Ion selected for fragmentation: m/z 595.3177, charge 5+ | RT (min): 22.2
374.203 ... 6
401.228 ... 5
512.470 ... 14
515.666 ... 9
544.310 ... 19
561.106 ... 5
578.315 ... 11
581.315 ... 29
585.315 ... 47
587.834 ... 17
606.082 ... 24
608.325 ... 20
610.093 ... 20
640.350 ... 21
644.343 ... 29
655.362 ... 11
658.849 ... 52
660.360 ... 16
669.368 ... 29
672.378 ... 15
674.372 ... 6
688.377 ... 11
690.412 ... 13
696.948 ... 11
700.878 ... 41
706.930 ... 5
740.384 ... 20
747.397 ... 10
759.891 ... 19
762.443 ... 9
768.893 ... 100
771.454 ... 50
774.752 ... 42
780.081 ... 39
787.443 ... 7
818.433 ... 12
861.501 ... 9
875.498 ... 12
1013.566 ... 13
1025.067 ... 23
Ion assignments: 768.893 y14²⁺ | 658.849 y12²⁺ | 669.368 b13²⁺ | 740.384 y13²⁺ | 608.325 y11²⁺ | 759.891 y14-H2O²⁺ | 587.834 b12²⁺ | 660.360 b13-H2O²⁺ | 818.433 y15²⁺ | 747.397 b15²⁺ | 762.443 b7-NH3
Candidate sequences:
1. HTVSKLIGSPPGYVGYTEGGQLTEAVRR [60%]
Observed mass: 2971.552 Da

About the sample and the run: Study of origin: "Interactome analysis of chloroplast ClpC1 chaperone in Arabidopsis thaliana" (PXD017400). The sample originates from Arabidopsis thaliana. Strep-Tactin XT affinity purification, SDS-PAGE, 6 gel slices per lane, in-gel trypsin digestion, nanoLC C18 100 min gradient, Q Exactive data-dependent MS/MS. Recorded for this sample: material: rosette leaf, StrepTactin affinity eluate. Proteolysis: trypsin. Instrument used: Q Exactive.